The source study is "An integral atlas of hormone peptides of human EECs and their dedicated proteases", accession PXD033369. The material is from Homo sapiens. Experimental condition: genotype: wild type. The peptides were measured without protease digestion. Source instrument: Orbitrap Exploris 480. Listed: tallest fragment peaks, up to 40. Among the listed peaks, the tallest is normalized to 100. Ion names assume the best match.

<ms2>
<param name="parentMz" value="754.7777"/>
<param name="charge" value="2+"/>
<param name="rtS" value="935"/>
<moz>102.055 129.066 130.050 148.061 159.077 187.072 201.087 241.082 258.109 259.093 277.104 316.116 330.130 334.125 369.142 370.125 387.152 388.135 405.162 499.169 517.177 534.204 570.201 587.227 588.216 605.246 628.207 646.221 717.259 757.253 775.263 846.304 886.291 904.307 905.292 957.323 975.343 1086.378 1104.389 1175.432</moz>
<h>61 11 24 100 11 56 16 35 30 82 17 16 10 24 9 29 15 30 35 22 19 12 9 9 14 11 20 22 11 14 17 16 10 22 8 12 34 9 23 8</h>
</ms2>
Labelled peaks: 148.061 is y1 | 277.104 is y2 | 334.125 is y3 | 405.162 is y4 | 534.204 is y5 | 605.246 is y6 | 259.093 is b2 | 388.135 is b3 | 517.177 is b4 | 646.221 is b5 | 775.263 is b6 | 904.307 is b7 | 975.343 is b8 | 1104.389 is b9 | 1175.432 is b10 | 130.050 is y1-H2O | 316.116 is y3-H2O | 387.152 is y4-H2O | 587.227 is y6-H2O | 241.082 is b2-H2O | 370.125 is b3-H2O | 499.169 is b4-H2O | 628.207 is b5-H2O | 757.253 is b6-H2O | 886.291 is b7-H2O | 1086.378 is b9-H2O | 102.055 is a1 | 129.066 is AG internal | 159.077 is GE-CO internal | 187.072 is GE internal | 201.087 is EA internal | 258.109 is EAG internal | 330.130 is EEA internal
Likeliest peptide: EEEEEEEAEAGEE - 0.99
Mods: none | Molecular formula: C58H85N13O34 | Theoretical neutral mass: 1507.5322 Da | Precursor mass error: +5.7 ppm | Matched intensity: 92% | Backbone bonds with an ion: 11 of 12 | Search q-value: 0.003 | Source protein: Chromogranin-A (CHGA, P10645) | Residues: 230-242 | Taxon: Homo sapiens | Observed mass: 1507.541 Da | Residues whose order the peaks leave open: none